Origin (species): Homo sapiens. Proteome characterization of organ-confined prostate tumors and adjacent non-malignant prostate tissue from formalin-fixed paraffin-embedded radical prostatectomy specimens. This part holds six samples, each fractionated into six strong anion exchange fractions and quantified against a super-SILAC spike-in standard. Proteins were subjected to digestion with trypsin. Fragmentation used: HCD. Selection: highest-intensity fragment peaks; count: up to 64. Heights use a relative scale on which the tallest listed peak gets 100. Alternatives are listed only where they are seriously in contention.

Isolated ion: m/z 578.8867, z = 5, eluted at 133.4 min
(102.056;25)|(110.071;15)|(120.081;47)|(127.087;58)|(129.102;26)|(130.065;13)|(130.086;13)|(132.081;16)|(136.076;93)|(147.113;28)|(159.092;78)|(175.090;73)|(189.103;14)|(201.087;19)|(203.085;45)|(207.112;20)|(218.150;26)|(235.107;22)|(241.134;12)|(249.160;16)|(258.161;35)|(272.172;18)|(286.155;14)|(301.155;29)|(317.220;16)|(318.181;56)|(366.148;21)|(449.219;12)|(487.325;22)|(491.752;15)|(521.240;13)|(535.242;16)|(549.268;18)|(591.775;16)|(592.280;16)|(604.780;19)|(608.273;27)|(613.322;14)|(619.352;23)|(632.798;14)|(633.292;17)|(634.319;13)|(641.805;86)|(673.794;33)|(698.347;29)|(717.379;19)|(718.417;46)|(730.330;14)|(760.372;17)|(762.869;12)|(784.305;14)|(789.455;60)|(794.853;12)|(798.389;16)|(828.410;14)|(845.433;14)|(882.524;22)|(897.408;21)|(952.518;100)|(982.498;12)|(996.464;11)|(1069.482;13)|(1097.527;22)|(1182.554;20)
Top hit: WVGGQHPC[Carbamidomethyl]FIIAEIGQN[Deamidated]HQGDLDVAK (prob. 98%)
Modified residues: carbamidomethylation on C8 and deamidation on N17; Formula: C128H192N36O39S; Calculated monoisotopic mass: 2889.3868 Da; Explained intensity: 41%; Bonds covered: 14 of 25; From protein: N-acetylneuraminate-9-phosphate synthase (NANS, Q9NR45); Residues: 12-37; Neutral mass: 2889.397 Da
Peak identities:
* 102.056 = imm E
* 110.071 = imm H
* 120.081 = imm F
* 129.102 = y1-H2O
* 130.086 = y1-NH3
* 147.113 = y1
* 159.092 = imm W
* 218.150 = y2
* 258.161 = a2
* 286.155 = b2
* 317.220 = y3
* 491.752 = y9^2
* 535.242 = b9^2
* 549.268 = y10^2
* 591.775 = b10^2
* 592.280 = b10^2+i
* 604.780 = y11-NH3^2
* 632.798 = y12-H2O^2
* 633.292 = y12-NH3^2
* 641.805 = y12^2
* 698.347 = y13^2
* 717.379 = y7
* 762.869 = y14^2
* 798.389 = y15^2
* 828.410 = y8-NH3
* 845.433 = y8
* 982.498 = y9
* 1097.527 = y10
* 1182.554 = b10